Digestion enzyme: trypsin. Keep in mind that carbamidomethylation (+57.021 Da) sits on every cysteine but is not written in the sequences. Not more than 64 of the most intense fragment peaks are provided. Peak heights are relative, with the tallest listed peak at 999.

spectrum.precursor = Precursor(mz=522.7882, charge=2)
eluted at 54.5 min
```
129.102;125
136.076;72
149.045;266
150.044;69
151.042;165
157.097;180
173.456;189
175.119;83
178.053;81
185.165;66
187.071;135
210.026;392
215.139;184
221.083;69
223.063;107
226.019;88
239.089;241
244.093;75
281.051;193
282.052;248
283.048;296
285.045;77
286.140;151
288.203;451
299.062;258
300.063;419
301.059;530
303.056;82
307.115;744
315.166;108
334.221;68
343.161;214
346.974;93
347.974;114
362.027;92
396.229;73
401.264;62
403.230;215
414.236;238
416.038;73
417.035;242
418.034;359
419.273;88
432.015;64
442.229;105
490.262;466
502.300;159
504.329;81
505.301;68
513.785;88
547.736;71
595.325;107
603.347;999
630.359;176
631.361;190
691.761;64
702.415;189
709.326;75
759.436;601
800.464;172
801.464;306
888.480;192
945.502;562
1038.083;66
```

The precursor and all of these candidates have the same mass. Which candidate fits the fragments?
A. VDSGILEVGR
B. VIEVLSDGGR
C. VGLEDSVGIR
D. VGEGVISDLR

Final answer: D, VGEGVISDLR. Match counts for b and y ions: 2 for A, 2 for B, 5 for C and 13 for D.

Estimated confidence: firm
Fragment matches:
a2+: 129.102
b2+: 157.097
y1+: 175.119
int(GEG): 244.093
b3+: 286.140
y2+: 288.203
a4+: 315.166
b4+: 343.161
y3+: 403.230
a5+: 414.236
b5+: 442.229
y4+: 490.262
p-H2O++: 513.785
y5+: 603.347
y6+: 702.415
y7+: 759.436
y8+: 888.480
y9+: 945.502